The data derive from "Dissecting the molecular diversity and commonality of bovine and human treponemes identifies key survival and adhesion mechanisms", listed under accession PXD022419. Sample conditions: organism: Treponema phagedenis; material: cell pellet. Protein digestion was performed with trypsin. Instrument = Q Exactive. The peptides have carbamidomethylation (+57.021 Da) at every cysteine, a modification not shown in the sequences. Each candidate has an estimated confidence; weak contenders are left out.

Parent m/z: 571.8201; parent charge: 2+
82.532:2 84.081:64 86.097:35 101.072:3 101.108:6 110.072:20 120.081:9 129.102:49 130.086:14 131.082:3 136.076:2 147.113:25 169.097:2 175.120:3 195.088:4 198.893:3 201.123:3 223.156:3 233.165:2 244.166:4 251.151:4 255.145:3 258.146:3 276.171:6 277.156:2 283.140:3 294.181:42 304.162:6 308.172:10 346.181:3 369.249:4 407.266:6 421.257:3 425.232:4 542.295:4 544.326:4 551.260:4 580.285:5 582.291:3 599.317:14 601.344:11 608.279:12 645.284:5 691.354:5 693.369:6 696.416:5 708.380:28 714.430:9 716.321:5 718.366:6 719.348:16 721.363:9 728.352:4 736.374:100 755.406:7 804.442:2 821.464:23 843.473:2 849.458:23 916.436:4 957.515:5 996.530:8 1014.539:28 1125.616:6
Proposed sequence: KGNELGHIFK (prob. 99%)
Chemical formula: C52H83N15O14
Calculated mass: 1141.6244 Da
Matched intensity: 83%
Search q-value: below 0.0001
Precursor neutral mass: 1141.626 Da
Order not shown by the fragments: none
Marked peaks:
84.081 → immonium K-NH3
86.097 → immonium L/I
101.108 → a1+
110.072 → immonium H
120.081 → immonium F
129.102 → y1-H2O+
130.086 → y1-NH3+
147.113 → y1+
169.097 → b2-NH3+
195.088 → int. GH
223.156 → int. HI-CO
251.151 → int. HI
276.171 → y2-H2O+
277.156 → y2-NH3+
283.140 → b3-NH3+
294.181 → y2+
308.172 → int. LGH
407.266 → y3+
421.257 → int. LGHI
425.232 → b8++
542.295 → b5+
544.326 → y4+
582.291 → b6-NH3+
599.317 → b6+
601.344 → y5+
708.380 → a7+
714.430 → y6+
718.366 → b7-H2O+
719.348 → b7-NH3+
736.374 → b7+
821.464 → a8+
843.473 → y7+
849.458 → b8+
957.515 → y8+
996.530 → b9+
1014.539 → y9+